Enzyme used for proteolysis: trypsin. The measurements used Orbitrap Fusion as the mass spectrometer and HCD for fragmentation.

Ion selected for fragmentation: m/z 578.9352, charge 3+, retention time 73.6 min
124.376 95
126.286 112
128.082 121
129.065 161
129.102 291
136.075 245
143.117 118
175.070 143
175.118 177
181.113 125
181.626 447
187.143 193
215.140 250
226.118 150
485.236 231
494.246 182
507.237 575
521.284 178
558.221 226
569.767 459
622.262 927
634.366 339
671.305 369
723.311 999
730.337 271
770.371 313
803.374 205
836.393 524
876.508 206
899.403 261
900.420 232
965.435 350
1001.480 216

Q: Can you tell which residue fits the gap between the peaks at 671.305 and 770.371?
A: The residue matching the gap of 99.066 is valine (V), residue mass 99.068.

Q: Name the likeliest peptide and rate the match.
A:
- AGDGQEIVELTDSNMR: 99%

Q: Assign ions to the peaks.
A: y6 at 723.311, y5 at 622.262, y4 at 507.237, y7 at 836.393, b7 at 671.305, y8 at 965.435, b8 at 770.371, b9 at 899.403, LT internal at 215.140, b6 at 558.221, LT-CO internal at 187.143, y1 at 175.118, b2 at 129.065

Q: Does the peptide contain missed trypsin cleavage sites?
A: It has none.

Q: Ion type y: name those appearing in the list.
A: y1, y4, y5, y6, y7 and y8.